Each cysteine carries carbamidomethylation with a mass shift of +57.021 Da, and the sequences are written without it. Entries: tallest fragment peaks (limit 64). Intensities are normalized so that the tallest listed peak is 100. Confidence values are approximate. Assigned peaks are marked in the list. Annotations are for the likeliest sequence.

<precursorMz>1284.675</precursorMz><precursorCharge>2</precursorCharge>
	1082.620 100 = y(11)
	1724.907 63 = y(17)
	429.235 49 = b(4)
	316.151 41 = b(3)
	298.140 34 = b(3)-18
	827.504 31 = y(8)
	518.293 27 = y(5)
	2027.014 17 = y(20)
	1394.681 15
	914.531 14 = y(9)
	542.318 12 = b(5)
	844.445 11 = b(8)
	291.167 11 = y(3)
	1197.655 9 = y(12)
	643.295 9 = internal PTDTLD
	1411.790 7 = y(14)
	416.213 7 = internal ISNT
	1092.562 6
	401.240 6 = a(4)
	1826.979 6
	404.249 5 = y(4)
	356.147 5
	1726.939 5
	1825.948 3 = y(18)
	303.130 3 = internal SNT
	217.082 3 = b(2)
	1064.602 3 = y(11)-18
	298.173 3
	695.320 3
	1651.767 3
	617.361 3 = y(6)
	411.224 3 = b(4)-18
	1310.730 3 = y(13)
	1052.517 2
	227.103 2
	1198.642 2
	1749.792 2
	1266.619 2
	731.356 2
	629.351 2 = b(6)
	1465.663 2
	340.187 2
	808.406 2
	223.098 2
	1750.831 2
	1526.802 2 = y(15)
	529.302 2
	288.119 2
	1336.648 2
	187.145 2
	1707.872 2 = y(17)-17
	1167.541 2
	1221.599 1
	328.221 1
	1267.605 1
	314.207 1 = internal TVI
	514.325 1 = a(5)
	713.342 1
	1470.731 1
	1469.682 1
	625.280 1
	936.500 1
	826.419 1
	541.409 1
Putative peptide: DTVIISNTPTDTLDPASPLVNLGSK
Confidence: 0.99
Runners-up: none
Monoisotopic mass: 2567.3330 Da | Explained intensity: 84% | Bond coverage: 18 of 24 | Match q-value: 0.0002 | Protein: Putative 3-octaprenyl-4-hydroxybenzoate carboxy-lyase (ubiD, A0A060HGZ2) | Organism: Nitrososphaera viennensis | Measured neutral mass: 2567.335 Da | Residues the ladder does not order: D1-T2, P9-T10, P15-A16, P18-L19, G23-K25

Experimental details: Source organism: Nitrososphaera viennensis EN76. Conditions of this sample: strain: EN76; material: cells; treatment: copper limitation (TETA chelator); time: 13 days; extract: TRIzol protein extract. Protein cleavage by trypsin. Recorded on Q Exactive Plus. These are deconvoluted peaks, so an ion of higher charge, the precursor included, can appear at its 1+ m/z.